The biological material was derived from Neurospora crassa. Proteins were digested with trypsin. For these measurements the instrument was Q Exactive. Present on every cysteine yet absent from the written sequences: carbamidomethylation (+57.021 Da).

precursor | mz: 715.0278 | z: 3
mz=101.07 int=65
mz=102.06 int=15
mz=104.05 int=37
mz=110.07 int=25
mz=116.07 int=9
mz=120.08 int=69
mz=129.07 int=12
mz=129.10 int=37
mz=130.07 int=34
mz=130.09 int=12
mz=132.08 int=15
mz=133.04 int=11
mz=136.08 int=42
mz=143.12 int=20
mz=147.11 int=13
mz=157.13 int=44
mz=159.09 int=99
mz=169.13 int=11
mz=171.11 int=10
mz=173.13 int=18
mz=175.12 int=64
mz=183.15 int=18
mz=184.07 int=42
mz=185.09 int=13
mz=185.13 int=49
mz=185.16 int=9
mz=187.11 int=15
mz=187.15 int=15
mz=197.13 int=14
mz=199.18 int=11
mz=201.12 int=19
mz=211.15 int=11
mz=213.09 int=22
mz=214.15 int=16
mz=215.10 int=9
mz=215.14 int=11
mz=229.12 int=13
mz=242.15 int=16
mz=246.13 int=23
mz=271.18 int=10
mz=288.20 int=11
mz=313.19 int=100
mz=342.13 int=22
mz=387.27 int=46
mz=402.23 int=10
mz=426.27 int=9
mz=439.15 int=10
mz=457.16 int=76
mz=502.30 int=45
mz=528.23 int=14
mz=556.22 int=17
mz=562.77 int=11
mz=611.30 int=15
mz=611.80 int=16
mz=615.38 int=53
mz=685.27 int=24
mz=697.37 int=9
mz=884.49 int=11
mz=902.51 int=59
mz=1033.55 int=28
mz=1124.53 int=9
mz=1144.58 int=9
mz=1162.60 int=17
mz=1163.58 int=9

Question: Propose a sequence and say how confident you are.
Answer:
* ALQIPDEDVEMWTIDVIR - secure

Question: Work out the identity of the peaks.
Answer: {"101.07": "immonium Q", "102.06": "immonium E", "104.05": "immonium M", "157.13": "a2", "159.09": "immonium W", "175.12": "y1", "183.15": "int(IP-CO)", "185.09": "int(PD-CO)", "185.13": "b2", "187.11": "int(DV-CO)", "187.15": "int(TI-CO)", "197.13": "int(TI-H2O)", "201.12": "int(VE-CO)", "211.15": "int(IP)", "213.09": "int(PD)", "214.15": "int(LQ-CO)", "215.10": "int(DV)", "215.14": "int(TI)", "229.12": "int(VE)", "242.15": "int(LQ)", "271.18": "y2-NH3", "288.20": "y2", "313.19": "b3", "342.13": "int(PDE)", "387.27": "y3", "426.27": "b4", "457.16": "int(PDED)", "502.30": "y4", "556.22": "int(PDEDV)", "615.38": "y5", "685.27": "int(PDEDVE)", "884.49": "y7-H2O", "902.51": "y7", "1033.55": "y8", "1144.58": "y9-H2O", "1162.60": "y9"}

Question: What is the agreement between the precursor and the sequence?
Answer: By calculation the m/z is 715.0295, which means an error of -2.4 ppm.

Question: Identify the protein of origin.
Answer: Eukaryotic translation initiation factor 3 subunit M (NCU02813, Q7SEK1), residues 311 to 328.

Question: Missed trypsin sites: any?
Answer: No missed sites.

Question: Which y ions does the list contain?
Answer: y1, y2, y3, y4, y5, y7, y8 and y9.